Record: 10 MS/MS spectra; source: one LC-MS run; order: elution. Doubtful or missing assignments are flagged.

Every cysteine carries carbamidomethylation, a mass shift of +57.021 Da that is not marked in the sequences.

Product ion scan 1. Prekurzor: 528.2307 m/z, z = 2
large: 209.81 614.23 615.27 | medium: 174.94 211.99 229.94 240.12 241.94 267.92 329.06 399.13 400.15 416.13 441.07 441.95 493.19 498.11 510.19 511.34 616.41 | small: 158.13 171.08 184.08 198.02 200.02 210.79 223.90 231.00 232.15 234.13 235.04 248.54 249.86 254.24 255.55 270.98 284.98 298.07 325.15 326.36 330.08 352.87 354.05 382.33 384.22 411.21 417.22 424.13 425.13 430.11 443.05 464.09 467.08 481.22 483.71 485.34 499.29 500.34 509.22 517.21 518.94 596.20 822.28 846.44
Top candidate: unknown

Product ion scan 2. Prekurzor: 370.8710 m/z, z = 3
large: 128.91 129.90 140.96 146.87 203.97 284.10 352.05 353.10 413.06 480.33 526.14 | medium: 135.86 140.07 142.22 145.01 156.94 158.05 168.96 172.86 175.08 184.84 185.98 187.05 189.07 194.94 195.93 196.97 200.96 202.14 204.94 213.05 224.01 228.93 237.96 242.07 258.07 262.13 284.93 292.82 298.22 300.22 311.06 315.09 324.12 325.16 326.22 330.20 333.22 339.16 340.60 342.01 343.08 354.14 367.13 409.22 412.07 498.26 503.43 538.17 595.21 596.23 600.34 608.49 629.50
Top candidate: no reliable match

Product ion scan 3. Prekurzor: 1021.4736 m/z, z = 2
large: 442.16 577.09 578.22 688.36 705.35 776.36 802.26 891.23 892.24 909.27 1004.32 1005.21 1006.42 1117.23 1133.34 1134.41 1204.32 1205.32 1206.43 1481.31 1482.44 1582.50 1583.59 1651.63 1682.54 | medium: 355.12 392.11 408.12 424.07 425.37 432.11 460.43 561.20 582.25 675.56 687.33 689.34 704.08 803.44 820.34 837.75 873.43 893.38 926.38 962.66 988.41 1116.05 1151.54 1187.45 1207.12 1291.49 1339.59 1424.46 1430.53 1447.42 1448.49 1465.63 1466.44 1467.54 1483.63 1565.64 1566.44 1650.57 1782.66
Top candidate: unknown

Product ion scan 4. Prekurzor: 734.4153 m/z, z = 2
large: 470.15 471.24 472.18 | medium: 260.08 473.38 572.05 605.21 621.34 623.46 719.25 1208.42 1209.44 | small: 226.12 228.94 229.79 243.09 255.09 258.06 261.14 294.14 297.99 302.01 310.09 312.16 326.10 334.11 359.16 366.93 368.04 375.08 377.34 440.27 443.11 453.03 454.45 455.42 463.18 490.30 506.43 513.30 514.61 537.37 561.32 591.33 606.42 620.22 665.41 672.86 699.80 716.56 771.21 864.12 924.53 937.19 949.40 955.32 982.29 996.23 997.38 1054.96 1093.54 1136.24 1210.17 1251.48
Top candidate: unidentified

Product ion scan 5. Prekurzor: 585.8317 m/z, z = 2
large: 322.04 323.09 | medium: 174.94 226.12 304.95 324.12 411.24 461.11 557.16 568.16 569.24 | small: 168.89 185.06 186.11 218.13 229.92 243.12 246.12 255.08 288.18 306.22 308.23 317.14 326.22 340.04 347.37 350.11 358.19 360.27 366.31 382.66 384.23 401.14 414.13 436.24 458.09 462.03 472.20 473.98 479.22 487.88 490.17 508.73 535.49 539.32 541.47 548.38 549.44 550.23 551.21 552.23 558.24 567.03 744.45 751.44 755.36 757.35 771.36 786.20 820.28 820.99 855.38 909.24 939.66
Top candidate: unidentified

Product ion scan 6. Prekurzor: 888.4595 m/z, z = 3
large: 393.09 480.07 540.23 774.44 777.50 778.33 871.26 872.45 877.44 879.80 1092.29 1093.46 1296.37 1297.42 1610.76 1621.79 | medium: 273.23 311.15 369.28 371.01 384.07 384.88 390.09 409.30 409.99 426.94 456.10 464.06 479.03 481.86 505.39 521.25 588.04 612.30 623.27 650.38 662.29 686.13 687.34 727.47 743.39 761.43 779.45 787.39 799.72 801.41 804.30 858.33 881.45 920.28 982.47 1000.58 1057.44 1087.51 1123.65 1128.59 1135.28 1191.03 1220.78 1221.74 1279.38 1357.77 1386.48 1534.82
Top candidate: no reliable match

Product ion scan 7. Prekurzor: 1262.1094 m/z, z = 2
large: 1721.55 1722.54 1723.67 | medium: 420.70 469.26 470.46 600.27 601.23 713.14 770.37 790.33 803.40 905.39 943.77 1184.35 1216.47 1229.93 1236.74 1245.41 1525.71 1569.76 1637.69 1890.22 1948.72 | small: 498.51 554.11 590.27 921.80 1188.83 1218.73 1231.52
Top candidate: no peptide assigned

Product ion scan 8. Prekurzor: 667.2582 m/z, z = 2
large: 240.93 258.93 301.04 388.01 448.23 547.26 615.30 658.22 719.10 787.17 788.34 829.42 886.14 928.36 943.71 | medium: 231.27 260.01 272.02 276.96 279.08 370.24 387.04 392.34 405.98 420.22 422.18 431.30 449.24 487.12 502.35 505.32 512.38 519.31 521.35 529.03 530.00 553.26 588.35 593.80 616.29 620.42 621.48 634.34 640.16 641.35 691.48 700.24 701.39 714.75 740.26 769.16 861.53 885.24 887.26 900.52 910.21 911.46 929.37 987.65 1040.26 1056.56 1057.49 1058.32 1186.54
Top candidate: not identified

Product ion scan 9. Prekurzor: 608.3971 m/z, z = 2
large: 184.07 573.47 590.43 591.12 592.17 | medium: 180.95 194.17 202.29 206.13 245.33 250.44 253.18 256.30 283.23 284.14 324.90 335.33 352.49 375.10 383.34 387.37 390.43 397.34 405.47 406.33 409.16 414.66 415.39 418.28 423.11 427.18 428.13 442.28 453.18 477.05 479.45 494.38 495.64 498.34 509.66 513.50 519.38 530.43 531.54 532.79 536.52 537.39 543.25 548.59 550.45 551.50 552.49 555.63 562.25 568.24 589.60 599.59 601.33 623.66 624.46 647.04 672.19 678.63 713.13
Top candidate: unassigned

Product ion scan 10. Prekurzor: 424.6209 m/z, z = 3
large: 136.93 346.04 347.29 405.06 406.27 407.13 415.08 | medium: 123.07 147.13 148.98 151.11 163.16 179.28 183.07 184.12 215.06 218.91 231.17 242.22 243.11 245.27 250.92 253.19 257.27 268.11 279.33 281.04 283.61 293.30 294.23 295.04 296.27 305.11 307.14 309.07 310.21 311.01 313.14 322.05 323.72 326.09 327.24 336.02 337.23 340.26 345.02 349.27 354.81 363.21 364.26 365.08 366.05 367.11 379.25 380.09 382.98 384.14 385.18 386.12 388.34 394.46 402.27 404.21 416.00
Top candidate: unidentified

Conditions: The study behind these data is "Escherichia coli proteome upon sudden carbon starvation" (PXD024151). Source organism: Escherichia coli. Recorded for this sample: material: cells. Digest: trypsin. How were the spectra acquired? On LTQ Orbitrap Elite, using CID. Expect fragment mass errors of up to 0.5 m/z.